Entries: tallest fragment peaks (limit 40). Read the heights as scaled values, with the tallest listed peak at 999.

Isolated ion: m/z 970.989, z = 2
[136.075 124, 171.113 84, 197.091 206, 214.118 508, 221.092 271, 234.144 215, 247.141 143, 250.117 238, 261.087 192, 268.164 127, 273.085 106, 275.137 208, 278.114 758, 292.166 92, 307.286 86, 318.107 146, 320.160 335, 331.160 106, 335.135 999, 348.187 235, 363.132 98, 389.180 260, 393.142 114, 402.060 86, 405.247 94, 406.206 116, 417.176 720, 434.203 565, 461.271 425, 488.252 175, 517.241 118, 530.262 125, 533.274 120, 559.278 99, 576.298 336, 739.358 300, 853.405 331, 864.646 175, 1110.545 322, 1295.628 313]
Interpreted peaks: 335.135 internal NYG; 278.114 internal NY; 417.176 b4-NH3; 434.203 b4; 214.118 b2; 461.271 y4; 576.298 y5; 320.160 internal YGV; 853.405 y7; 1110.545 y10; 1295.628 y12; 739.358 y6; 221.092 internal YG; 250.117 internal NY-CO; 348.187 y3; 234.144 y2; 197.091 b2-NH3; 136.075 Imm-Y; 533.274 b5; 406.206 a4; 393.142 internal NYD; 331.160 y3-NH3; 171.113 internal IG
Interpretation: VNYGVIGQGSINYDLNSK [almost certain]
Monoisotopic mass: 1939.9640 Da
Matched intensity: 77%
Bonds covered: 11 of 17
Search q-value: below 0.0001
From protein: DUF5626 domain-containing protein (BG04_6020, A0A0B6A940)
Precursor neutral mass: 1939.963 Da
Residues whose order the peaks leave open: V1-N2, Y3-G4, G7-Q8, G9-I11, S17-K18

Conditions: Sampled organism(s): Priestia megaterium NBRC 15308 = ATCC 14581. Experimental condition: strain: NBRC 15308 (ATCC 14581). Digested with trypsin. The peptides were measured on Q Exactive.